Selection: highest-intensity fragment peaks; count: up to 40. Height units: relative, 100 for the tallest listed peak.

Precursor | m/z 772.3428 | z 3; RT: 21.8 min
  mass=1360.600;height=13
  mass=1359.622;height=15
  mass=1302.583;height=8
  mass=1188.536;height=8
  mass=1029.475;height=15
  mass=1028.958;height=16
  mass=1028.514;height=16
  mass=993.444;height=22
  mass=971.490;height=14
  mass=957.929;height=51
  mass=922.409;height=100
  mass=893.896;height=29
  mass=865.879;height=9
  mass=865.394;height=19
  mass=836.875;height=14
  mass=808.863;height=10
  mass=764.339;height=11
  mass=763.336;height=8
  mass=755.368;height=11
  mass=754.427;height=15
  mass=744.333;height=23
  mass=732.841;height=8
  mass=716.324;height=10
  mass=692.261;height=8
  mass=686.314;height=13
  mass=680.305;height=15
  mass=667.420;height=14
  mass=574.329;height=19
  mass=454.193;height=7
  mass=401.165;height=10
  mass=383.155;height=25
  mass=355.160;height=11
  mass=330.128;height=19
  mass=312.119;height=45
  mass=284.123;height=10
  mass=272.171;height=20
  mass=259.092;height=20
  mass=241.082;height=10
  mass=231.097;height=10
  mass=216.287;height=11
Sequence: EEAAAGGGGGAGAGGGC(cam)GPGGADSSKPR [0.99]
Modified residues: carbamidomethylation on C17
Elemental formula: C89H143N33O38S
Calculated mass: 2313.9992 Da
Precursor error: +3.2 ppm
Explained intensity: 75%
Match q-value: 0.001
Observed mass: 2314.007 Da
Cleavage: one end was not made by the enzyme
Assignments:
  mass=1360.600;height=13 ?
  mass=1359.622;height=15 ?
  mass=1302.583;height=8 y(14)
  mass=1188.536;height=8 y(12)
  mass=1029.475;height=15 ?
  mass=1028.958;height=16 y(26)^2
  mass=1028.514;height=16 y(11)
  mass=993.444;height=22 y(25)^2
  mass=971.490;height=14 y(10)
  mass=957.929;height=51 y(24)^2
  mass=922.409;height=100 y(23)^2
  mass=893.896;height=29 y(22)^2
  mass=865.879;height=9 ?
  mass=865.394;height=19 y(21)^2
  mass=836.875;height=14 y(20)^2
  mass=808.863;height=10 ?
  mass=764.339;height=11 ?
  mass=763.336;height=8 ?
  mass=755.368;height=11 ?
  mass=754.427;height=15 ?
  mass=744.333;height=23 y(17)^2
  mass=732.841;height=8 ?
  mass=716.324;height=10 ?
  mass=692.261;height=8 ?
  mass=686.314;height=13 y(26)^3
  mass=680.305;height=15 y(15)^2
  mass=667.420;height=14 ?
  mass=574.329;height=19 y(5)
  mass=454.193;height=7 b(5)-H2O
  mass=401.165;height=10 b(4)
  mass=383.155;height=25 b(4)-H2O
  mass=355.160;height=11 ?
  mass=330.128;height=19 b(3)
  mass=312.119;height=45 b(3)-H2O
  mass=284.123;height=10 ?
  mass=272.171;height=20 y(2)
  mass=259.092;height=20 b(2)
  mass=241.082;height=10 b(2)-H2O
  mass=231.097;height=10 a(2)
  mass=216.287;height=11 ?

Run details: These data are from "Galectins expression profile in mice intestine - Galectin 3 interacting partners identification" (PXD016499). The sample is from Mus musculus. Protease used: trypsin. Fragmentation by HCD.